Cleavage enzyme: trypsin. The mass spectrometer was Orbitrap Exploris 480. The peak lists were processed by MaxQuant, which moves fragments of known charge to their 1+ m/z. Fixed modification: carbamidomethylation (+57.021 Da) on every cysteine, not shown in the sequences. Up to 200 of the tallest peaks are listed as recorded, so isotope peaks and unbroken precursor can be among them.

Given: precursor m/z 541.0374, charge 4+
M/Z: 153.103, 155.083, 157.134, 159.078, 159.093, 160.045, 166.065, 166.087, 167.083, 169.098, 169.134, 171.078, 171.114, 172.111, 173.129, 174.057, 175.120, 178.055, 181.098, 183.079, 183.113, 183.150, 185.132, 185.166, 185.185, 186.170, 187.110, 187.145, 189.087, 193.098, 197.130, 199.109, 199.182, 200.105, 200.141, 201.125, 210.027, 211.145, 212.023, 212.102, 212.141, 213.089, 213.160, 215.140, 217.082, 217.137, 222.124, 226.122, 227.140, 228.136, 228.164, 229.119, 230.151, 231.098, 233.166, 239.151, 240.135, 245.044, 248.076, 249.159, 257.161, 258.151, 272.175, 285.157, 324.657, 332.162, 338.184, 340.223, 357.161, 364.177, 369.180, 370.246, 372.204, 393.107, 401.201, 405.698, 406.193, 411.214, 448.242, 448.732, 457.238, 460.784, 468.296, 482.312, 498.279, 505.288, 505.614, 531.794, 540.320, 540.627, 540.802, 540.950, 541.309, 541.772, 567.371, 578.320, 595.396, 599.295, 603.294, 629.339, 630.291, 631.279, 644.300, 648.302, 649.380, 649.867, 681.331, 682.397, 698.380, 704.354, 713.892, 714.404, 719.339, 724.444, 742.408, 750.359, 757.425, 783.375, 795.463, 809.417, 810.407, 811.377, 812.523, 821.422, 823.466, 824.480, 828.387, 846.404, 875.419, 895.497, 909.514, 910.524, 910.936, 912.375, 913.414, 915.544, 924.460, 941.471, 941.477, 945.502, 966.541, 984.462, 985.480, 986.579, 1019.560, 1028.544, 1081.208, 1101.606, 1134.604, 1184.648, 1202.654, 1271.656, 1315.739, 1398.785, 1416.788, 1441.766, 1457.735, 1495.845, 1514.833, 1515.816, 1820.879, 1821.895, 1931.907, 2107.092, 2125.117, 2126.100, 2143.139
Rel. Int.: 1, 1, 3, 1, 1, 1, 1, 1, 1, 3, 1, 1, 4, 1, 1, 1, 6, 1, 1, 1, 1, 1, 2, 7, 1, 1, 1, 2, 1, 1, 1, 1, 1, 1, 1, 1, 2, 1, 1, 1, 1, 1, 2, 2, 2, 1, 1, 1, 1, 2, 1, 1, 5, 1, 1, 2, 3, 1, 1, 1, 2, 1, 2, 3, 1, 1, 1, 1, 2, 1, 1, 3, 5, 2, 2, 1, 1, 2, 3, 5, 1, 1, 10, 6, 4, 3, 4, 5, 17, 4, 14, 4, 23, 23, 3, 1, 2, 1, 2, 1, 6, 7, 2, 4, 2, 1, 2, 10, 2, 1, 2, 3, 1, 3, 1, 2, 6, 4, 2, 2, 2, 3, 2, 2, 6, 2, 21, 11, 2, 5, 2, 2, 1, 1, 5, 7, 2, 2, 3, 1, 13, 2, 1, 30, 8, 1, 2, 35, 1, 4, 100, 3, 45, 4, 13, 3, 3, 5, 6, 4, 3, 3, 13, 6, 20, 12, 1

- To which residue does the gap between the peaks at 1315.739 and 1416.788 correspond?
  The step is 101.049; threonine (T) has residue mass 101.048 and matches it.

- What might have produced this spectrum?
  QKEFDPTITDASLSLPSRR (prob. 0.99)

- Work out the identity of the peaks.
  159.078 -> int. AS | 171.114 -> int. PT-CO | 173.129 -> int. SL-CO | 175.120 -> y1 | 181.098 -> int. PT-H2O | 183.113 -> int. SL-H2O | 183.150 -> int. LP-CO | 187.145 -> int. TI-CO | 189.087 -> int. TD-CO | 197.130 -> int. TI-H2O | 199.109 -> int. PT | 201.125 -> int. SL | 211.145 -> int. LP | 213.089 -> int. DP | 215.140 -> int. TI | 217.082 -> int. TD | 239.151 -> b2-H2O | 240.135 -> b2-NH3 | 257.161 -> b2 | 324.657 -> b5^2 | 364.177 -> b6-H2O^2 | 369.180 -> b3-NH3 | 498.279 -> y4-NH3 | 505.288 -> y14^3 | 630.291 -> b5-H2O | 631.279 -> b5-NH3 | 648.302 -> b5 | 757.425 -> y14^2 | 828.387 -> b7-H2O | 846.404 -> b7 | 915.544 -> y8 | 941.471 -> b8-H2O | 986.579 -> y9 | 1101.606 -> y10 | 1184.648 -> y11-H2O | 1202.654 -> y11 | 1315.739 -> y12 | 1398.785 -> y13-H2O | 1416.788 -> y13

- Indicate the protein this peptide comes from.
  Caldesmon (CALD1, Q05682), residues 118 to 136.

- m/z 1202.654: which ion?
  The peak at m/z 1202.654 belongs to y11, i.e. the last 11 residues (TDASLSLPSRR), charge 1+.

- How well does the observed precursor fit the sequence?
  That is an error of +1.4 ppm, since the calculated m/z is 541.0367.